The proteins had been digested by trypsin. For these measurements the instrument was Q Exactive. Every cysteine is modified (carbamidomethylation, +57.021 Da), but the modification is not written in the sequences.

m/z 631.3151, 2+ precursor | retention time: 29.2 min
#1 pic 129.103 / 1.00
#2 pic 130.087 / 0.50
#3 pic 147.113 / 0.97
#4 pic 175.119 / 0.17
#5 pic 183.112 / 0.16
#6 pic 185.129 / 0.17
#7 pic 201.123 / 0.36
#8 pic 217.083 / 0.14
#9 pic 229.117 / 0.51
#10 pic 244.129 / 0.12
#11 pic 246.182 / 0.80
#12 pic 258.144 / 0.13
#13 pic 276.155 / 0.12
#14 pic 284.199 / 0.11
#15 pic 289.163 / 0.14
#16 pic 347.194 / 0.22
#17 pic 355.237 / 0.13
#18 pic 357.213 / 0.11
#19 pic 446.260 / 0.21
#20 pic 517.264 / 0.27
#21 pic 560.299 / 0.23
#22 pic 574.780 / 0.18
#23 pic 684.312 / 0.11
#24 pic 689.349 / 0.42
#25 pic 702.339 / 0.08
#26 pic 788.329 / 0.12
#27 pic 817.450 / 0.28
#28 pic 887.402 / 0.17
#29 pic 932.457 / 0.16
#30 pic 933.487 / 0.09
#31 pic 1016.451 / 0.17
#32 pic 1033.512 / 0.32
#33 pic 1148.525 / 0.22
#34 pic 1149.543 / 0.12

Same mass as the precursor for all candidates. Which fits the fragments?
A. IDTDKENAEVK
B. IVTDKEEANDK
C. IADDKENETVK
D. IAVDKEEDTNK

The answer is IDTDKENAEVK, option A. The counts of b and y ions that match are 15 for A, 3 for B, 6 for C and 5 for D.

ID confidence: confident, 99%
Fragment annotation: 129.103 -> y1-H2O, 130.087 -> y1-NH3, 147.113 -> y1, 201.123 -> a2, 217.083 -> int(DT), 229.117 -> b2, 244.129 -> int(DK), 246.182 -> y2, 258.144 -> int(KE), 357.213 -> y3-H2O, 446.260 -> y4, 517.264 -> y9++, 560.299 -> y5, 574.780 -> y10++, 684.312 -> b6-H2O, 689.349 -> y6, 702.339 -> b6, 817.450 -> y7, 887.402 -> b8, 932.457 -> y8, 1016.451 -> b9, 1033.512 -> y9, 1148.525 -> y10